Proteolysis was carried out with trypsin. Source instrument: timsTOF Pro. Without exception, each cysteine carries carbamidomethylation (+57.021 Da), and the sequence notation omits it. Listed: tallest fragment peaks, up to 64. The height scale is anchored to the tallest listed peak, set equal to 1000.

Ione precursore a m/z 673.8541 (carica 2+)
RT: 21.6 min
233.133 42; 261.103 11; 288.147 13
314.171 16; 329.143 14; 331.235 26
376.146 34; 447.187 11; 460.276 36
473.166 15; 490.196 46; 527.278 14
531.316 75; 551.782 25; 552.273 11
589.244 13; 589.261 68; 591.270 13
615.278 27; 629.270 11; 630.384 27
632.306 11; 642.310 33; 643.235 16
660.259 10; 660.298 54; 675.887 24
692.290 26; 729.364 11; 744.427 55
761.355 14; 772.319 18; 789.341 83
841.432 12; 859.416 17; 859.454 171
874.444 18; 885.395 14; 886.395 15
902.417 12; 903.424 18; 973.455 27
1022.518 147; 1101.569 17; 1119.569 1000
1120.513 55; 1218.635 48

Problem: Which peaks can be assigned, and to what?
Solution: 331.24 = y3, 460.28 = y4, 531.32 = y5, 630.38 = y6, 744.43 = y7, 859.45 = y8, 1022.52 = y9, 1119.57 = y10, 1218.64 = y11, 1101.57 = y10-H2O, 314.17 = AEL internal, 490.20 = PYDN internal, 589.26 = PYDNV internal, 660.30 = PYDNVA internal

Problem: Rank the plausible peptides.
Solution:
1. GAVPYDNVAELAK	secure, 99%

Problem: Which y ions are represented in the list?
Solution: y3, y4, y5, y6, y7, y8, y9, y10 and y11.